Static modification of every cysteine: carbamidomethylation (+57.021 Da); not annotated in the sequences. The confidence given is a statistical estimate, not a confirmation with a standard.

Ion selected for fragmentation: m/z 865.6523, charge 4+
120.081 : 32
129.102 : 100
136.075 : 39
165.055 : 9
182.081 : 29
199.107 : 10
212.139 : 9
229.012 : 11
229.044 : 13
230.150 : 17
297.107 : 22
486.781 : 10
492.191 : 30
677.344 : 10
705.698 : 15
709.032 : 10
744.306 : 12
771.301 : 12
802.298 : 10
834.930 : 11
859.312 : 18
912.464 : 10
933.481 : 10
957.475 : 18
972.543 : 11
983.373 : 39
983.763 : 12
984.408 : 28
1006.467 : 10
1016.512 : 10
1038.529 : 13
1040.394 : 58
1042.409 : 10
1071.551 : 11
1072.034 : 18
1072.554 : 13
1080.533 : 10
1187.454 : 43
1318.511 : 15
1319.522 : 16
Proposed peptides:
1) KTPELNLDQFHDKTPYTIMFGPDKCGEDY - highly likely
Calculated monoisotopic mass: 3458.5799 Da
Mass error: +0.1 ppm
Share of listed intensity explained: 49%
Bond coverage: 8 of 28
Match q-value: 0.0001
Protein: Calnexin (CANX, P27824)
Protein positions: 170-198
Taxon: Homo sapiens
Precursor neutral mass: 3458.580 Da
Order not shown by the fragments: K1-T2, P3-I18, P22-D23, K24-E27
What each peak is: 120.081 (imm F) | 136.075 (imm Y) | 182.081 (y1) | 199.107 (internal TP) | 212.139 (b2-H2O) | 230.150 (b2) | 297.107 (y2) | 492.191 (y8++) | 771.301 (y6) | 983.373 (y8) | 1040.394 (y9) | 1071.551 (b18++) | 1187.454 (y10) | 1318.511 (y11) | 1319.522 (y11 isotope)

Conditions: This sample is of Homo sapiens origin. Sample conditions: material: frontal cortex; clinical group: Alzheimer's disease. Peptides were generated by digestion with Lys-N. Data were collected with HCD fragmentation on Orbitrap Eclipse.